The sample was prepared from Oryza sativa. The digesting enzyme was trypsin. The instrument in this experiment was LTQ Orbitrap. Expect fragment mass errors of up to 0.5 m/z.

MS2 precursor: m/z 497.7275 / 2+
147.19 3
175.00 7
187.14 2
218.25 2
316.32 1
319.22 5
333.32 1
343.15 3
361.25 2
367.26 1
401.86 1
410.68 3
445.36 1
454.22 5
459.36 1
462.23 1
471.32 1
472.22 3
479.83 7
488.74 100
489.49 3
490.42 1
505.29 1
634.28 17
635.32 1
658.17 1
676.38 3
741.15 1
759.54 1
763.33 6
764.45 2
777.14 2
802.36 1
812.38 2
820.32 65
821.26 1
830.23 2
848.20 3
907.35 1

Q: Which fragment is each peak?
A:
- y2, 218.25
- y3, 319.22
- y5, 634.28
- y6, 763.33
- y7, 820.32
- y7^2, 410.68
- y8^2, 454.22
- b2, 175.00
- b4, 361.25
- b6, 676.38
- b7, 777.14
- b8, 848.20
- b4-18, 343.15
- b5-18, 472.22
- precursor-18^2, 488.74
- y5+i, 635.32
- y6+i, 764.45
- y7+i, 821.26

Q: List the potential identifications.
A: SSGEEWTAK
P(correct): 0.99

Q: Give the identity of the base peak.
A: m/z 488.74: precursor-18^2, the whole peptide after loss of water.

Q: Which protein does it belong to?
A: Acidic ribosomal protein P3a (Os01g0231700, B9EUI4), residues 10 to 18.

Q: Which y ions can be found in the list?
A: y2, y3, y5, y6, y7 and y8.

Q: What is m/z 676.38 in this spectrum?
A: Ion b6 is the peak at m/z 676.38: the first 6 residues (SSGEEW), charge 1+.